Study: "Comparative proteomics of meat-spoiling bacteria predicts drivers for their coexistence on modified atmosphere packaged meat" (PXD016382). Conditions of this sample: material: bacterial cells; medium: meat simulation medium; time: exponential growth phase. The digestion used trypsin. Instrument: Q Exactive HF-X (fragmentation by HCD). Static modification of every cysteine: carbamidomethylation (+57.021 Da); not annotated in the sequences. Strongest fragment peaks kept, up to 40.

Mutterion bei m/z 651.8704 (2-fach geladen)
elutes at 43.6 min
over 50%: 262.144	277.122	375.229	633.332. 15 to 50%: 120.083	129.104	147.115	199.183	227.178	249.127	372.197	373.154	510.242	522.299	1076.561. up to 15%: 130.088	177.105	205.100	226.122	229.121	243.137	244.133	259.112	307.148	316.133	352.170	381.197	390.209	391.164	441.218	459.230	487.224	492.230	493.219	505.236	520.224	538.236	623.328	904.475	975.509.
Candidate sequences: {"LLTADEEVTLAK": "90%"}
Formula: C57H99N13O21 | Monoisotopic mass: 1301.7078 Da | Bonds covered: 4 of 11 | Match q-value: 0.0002 | Organism: Carnobacterium divergens | Observed mass: 1301.726 Da | Residues whose order the peaks leave open: D5-A11
Assignments: 147.115 = y1, 904.475 = y8, 975.509 = y9, 1076.561 = y10, 227.178 = b2, 129.104 = y1-18, 130.088 = y1-17, 199.183 = a2